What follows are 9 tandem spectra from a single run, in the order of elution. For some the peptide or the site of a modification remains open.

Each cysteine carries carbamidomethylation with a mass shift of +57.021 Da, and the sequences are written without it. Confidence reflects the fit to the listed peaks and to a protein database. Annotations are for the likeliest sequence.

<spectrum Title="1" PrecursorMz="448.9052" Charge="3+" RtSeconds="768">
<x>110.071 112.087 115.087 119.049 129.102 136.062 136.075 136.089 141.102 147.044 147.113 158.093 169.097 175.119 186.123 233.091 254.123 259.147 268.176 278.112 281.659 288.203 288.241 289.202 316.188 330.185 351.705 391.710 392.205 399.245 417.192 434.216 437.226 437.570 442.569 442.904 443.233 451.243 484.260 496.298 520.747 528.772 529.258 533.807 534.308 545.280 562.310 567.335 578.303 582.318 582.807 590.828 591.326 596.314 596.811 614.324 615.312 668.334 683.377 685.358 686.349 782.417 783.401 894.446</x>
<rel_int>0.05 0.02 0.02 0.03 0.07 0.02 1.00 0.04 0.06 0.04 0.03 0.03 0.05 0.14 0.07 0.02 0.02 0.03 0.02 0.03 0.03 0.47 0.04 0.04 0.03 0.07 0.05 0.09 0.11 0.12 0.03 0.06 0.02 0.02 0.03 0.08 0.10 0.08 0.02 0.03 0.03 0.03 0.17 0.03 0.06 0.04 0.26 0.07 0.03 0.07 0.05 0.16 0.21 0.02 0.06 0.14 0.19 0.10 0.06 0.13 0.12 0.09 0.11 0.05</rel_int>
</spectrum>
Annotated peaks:
136.075	immonium Y
288.203	y2
562.310	b4
591.326	y10++
615.312	y5
529.258	b9++
175.119	y1
399.245	internal NRK
686.349	y6
392.205	y7++
783.401	y7
668.334	y6-H2O
443.233	precursor-NH3+++
442.904	precursor-H2O+++
330.185	b5++
582.318	y10-H2O++
434.216	b3
141.102	internal PA-CO
534.308	y9++
169.097	internal PA
582.807	y10-NH3++
545.280	b4-NH3
158.093	y1-NH3
281.659	b4++
496.298	internal NRKP
520.747	b9-NH3++
417.192	b3-NH3
278.112	b2
112.087	immonium R-NH3
ID: YNRKPAETN(-nh3)LR
ID confidence: 0.70

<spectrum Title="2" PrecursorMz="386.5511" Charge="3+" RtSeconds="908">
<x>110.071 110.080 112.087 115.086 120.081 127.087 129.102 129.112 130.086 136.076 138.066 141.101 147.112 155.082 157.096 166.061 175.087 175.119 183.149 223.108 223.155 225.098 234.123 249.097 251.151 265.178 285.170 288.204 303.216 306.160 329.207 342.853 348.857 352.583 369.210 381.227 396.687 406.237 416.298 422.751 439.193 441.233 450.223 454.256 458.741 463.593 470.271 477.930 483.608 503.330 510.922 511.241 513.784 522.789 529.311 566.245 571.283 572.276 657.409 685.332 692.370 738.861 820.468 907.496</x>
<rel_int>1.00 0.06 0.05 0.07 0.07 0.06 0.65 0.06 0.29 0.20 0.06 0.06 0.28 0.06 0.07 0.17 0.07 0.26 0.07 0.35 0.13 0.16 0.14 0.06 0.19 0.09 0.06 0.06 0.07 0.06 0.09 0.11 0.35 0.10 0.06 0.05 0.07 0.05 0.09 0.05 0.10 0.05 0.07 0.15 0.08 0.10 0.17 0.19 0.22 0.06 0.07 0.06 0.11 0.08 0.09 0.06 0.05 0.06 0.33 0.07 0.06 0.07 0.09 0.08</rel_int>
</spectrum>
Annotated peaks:
110.071	immonium H
129.102	y1-H2O
348.857	y9+++
657.409	y6
130.086	y1-NH3
147.112	y1
136.076	immonium Y
251.151	b2
454.256	y8++
223.155	a2
513.784	y9-H2O++
416.298	y3
329.207	y6++
820.468	y7
522.789	y9++
907.496	y8
303.216	y2
572.276	b5
129.112	immonium R
285.170	y5-NH3++
503.330	y4
112.087	immonium R-NH3
ID: LHSYAT(-h2o)SIRK
ID confidence: 0.85

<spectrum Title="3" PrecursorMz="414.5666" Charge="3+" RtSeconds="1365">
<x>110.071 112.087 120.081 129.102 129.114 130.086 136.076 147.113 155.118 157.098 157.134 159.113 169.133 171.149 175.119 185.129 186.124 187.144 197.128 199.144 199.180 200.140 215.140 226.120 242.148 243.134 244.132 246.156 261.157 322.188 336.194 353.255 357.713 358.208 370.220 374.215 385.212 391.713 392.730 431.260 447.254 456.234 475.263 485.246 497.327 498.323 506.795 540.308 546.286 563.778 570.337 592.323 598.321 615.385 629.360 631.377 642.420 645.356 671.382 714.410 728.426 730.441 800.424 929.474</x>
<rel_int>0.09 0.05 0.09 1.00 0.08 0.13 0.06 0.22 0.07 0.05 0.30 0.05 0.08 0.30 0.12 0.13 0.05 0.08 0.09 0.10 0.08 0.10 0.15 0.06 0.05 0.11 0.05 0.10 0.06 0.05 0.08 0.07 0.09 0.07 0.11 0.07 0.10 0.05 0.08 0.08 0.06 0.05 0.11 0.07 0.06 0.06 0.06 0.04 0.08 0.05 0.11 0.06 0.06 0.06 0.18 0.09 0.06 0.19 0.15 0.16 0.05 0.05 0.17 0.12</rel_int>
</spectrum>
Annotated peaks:
800.424	y7
671.382	y6
175.119	y1
929.474	y8
475.263	y4
570.337	y5-H2O
246.156	y2
200.140	b2
129.114	immonium R
336.194	y6++
374.215	y3
391.713	y7-H2O++
112.087	immonium R-NH3
456.234	y8-H2O++
ID: AKLEET(-h2o)ITQAR
ID confidence: 0.60
Not ruled out: AKLEETIT(-h2o)QAR [0.20]
Same sequence; the site is what is uncertain.

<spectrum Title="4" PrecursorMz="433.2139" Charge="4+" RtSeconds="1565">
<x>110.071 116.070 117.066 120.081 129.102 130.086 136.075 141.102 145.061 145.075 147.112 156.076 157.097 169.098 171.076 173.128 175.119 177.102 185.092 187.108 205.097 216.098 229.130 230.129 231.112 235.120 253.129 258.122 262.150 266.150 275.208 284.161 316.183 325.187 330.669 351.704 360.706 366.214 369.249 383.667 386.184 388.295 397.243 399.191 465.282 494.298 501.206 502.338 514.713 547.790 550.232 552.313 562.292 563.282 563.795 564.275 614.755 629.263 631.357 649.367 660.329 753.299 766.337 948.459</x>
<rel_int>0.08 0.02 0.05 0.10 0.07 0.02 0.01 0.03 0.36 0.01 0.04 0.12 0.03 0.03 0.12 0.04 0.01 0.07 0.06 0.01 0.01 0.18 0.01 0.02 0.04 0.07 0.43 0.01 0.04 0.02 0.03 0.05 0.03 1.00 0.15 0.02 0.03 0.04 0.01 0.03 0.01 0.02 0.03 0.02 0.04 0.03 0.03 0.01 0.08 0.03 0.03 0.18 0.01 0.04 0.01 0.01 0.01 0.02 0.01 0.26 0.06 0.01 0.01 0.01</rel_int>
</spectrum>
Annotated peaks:
120.081	immonium F
514.713	b9++
110.071	immonium H
129.102	y1-H2O
147.112	y1
550.232	b10++
501.206	b4
383.667	b7++
275.208	y2
130.086	y1-NH3
629.263	b6
351.704	y6++
388.295	y3
502.338	y4
766.337	b7
258.122	b2-H2O
386.184	b3-H2O
614.755	b11++
ID: QFQD(-h2o)AGHFDAENIKK
ID confidence: 0.25
Not ruled out: QFQDAGHFD(-h2o)AENIKK [0.10]
Same sequence; the site is what is uncertain.

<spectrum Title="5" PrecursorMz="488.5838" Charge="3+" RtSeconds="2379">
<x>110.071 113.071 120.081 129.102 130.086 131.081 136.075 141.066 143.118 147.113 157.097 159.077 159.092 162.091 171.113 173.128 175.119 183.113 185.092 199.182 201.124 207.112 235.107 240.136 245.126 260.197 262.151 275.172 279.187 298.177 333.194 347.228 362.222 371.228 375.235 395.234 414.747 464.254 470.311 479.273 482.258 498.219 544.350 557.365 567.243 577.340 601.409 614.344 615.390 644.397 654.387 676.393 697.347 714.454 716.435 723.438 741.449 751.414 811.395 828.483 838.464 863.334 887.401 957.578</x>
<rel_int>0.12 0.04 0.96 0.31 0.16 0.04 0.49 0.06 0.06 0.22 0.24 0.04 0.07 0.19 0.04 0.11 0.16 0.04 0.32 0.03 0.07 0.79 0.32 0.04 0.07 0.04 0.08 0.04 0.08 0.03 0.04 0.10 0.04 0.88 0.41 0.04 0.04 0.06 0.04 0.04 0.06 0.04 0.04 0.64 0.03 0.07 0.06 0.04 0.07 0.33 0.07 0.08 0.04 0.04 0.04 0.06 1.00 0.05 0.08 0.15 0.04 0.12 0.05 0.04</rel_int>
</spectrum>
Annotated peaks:
136.075	immonium Y
375.235	y3
185.092	b3++
175.119	y1
863.334	b7
262.151	y2
245.126	y2-NH3
601.409	y5
498.219	b4
716.435	y6
470.311	y4-H2O
240.136	b2
567.243	b5-H2O
ID: (pyro)-EKEESYDLILSR
ID confidence: 0.50

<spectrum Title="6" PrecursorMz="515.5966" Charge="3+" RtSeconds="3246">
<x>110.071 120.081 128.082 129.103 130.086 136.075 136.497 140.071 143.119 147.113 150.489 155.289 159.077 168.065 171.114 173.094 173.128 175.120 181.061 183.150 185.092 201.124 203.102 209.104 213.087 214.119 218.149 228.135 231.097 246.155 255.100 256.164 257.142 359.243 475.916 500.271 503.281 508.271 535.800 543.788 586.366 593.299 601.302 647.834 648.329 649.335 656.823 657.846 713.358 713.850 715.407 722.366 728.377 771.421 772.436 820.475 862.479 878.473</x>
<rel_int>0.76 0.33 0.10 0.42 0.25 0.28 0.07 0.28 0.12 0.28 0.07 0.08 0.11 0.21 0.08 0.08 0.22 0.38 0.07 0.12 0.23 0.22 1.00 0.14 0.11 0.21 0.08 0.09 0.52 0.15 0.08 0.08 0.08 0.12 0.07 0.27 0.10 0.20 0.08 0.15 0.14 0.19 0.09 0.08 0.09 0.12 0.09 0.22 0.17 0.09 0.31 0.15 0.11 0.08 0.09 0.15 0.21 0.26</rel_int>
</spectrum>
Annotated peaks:
203.102	a2
110.071	immonium H
231.097	b2
175.120	y1
120.081	immonium F
715.407	y6
657.846	y11++
862.479	y7
508.271	y8++
713.358	y12-H2O++
722.366	y12++
543.788	y9++
246.155	y2
586.366	y5
359.243	y3
649.335	y11-NH3++
213.087	b2-H2O
601.302	y10++
228.135	internal NL
713.850	y12-NH3++
ID: TELDAH(ox)FENLLAR
ID confidence: 0.70

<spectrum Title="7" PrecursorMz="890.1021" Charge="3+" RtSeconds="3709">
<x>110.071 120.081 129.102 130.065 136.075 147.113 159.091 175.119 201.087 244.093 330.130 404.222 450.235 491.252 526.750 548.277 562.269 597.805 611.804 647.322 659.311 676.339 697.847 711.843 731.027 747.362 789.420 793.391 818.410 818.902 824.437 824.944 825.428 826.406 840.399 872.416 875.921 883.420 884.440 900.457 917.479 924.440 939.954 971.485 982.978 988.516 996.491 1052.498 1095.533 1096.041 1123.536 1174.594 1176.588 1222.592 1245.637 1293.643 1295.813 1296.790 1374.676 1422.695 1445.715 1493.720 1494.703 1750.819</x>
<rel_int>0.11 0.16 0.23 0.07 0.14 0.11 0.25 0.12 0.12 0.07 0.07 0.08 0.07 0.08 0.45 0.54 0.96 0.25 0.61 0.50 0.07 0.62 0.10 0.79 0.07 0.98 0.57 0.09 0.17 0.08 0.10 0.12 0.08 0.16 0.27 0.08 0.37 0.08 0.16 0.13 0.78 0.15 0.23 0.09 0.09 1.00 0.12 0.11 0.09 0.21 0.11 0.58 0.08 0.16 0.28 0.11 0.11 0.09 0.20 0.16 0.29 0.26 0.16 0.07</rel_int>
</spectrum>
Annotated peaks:
988.516	y10
747.362	b14++
562.269	b10++
711.843	b13++
917.479	y9
676.339	y7
611.804	b11++
1174.594	y11
789.420	y8
548.277	y6
647.322	b12++
526.750	b9++
875.921	b16++
1445.715	y14
1245.637	y12
840.399	b15++
1493.720	b14
159.091	immonium W
939.954	b17++
1374.676	y13
1422.695	b13
1222.592	b11
924.440	b8
900.457	y9-NH3
996.491	b18++
201.087	b2
175.119	y1
1052.498	b9
1123.536	b10
110.071	immonium H
1293.643	b12
793.391	b7
1095.533	a10
971.485	y10-NH3
491.252	y5
404.222	y4
659.311	y7-NH3
450.235	y9-H2O++
1750.819	b16
330.130	b3
ID: AEEIGRHMQAVAEAWAQLQGSSAAR picked at isotope +1
ID confidence: 0.99

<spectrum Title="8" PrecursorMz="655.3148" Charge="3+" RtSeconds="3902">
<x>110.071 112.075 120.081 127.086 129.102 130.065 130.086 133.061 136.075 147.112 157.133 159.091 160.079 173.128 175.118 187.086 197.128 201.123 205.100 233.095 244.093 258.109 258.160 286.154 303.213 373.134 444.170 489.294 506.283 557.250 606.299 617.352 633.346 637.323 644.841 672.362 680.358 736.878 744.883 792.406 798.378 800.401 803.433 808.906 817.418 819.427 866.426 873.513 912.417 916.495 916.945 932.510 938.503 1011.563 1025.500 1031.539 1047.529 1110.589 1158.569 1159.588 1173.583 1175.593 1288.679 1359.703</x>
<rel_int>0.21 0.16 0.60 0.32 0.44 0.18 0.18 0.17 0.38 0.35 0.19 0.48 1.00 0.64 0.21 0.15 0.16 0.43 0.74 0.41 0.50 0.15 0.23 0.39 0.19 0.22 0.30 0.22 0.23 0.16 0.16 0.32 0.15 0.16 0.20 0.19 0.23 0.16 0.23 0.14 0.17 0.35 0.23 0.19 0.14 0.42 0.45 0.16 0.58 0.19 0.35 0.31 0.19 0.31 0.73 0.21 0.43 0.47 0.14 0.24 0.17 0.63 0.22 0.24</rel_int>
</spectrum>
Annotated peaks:
205.100	a2
1175.593	y8
159.091	immonium W
866.426	y13++
129.102	y1-H2O
1047.529	y7
819.427	y5
233.095	b2
147.112	y1
916.945	y14++
800.401	y12-NH3++
617.352	y4
932.510	y6
444.170	internal DQEA
1359.703	y10
744.883	y11++
680.358	y10++
373.134	internal DQE
1288.679	y9
489.294	y3
644.841	y9++
303.213	y2
808.906	y12++
130.086	y1-NH3
1158.569	y8-NH3
ID: MTDQEAIQDLW(ox)QWRK
ID confidence: 0.65
Not ruled out: MTDQEAIQDLWQW(ox)RK [0.05]
Same sequence; the site is what is uncertain.

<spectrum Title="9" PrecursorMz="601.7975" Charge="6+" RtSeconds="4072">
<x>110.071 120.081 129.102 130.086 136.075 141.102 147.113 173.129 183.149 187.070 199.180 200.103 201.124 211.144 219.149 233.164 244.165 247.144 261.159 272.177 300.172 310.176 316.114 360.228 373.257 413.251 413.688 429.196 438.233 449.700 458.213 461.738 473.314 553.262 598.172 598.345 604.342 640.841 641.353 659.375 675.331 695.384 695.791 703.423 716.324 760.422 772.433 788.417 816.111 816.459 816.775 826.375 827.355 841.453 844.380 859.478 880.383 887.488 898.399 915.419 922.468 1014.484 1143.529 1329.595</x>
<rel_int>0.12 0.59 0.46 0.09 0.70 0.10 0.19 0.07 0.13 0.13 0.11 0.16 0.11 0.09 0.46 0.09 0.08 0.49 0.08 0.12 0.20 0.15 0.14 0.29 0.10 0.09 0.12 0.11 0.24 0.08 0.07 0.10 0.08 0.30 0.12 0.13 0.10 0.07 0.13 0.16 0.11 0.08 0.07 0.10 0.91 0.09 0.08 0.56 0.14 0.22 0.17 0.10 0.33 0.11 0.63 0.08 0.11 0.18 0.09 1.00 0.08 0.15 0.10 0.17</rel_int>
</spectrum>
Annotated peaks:
136.075	immonium Y
120.081	immonium F
129.102	y1-H2O
300.172	b2
147.113	y1
110.071	immonium H
272.177	a2
841.453	y7
413.251	b3
130.086	y1-NH3
ID: LWLFGYDEQRQPLTVEHMYEDISQDHVKK picked at isotope +1
ID confidence: 0.60

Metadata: Organisms in this study: Homo sapiens and Mus musculus. Recorded for this sample: strain: C57BL/6; material: cerebellum; genotype: wild type; extract: whole tissue lysate (8 M urea); method: Orbitrap Exploris 480. Digestion enzyme: trypsin. MS2 fragmentation method: HCD.